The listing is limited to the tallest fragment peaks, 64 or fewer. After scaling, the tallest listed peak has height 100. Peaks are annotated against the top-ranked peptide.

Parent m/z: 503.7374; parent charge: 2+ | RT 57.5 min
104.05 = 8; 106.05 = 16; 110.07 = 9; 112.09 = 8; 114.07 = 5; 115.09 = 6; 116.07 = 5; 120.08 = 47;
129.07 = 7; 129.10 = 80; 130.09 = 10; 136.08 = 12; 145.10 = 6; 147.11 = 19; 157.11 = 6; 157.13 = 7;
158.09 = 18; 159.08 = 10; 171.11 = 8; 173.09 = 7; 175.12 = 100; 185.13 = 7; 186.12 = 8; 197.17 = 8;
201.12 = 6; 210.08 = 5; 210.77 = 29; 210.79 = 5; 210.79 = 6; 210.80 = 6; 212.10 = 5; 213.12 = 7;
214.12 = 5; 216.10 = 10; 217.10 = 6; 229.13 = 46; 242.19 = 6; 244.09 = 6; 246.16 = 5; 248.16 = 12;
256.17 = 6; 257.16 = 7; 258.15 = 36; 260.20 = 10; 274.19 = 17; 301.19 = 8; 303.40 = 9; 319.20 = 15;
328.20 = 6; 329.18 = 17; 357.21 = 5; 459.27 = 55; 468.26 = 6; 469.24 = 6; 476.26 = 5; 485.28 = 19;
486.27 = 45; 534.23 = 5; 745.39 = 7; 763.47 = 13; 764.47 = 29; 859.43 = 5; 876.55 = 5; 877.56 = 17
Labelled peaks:
329.18: b4
106.05: y1
159.08: y2-H2O
216.10: y3-H2O
301.19: a4
104.05: imm(M)
173.09: b2
145.10: a2
212.10: b3-H2O
Call: ATGVGNAAMGAS
P(correct): 65%
Measured neutral mass: 1005.460 Da

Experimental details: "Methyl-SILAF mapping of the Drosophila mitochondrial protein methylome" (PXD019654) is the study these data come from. This sample is of Drosophila melanogaster origin. The proteins were cleaved with trypsin. Peptide fragmentation: HCD.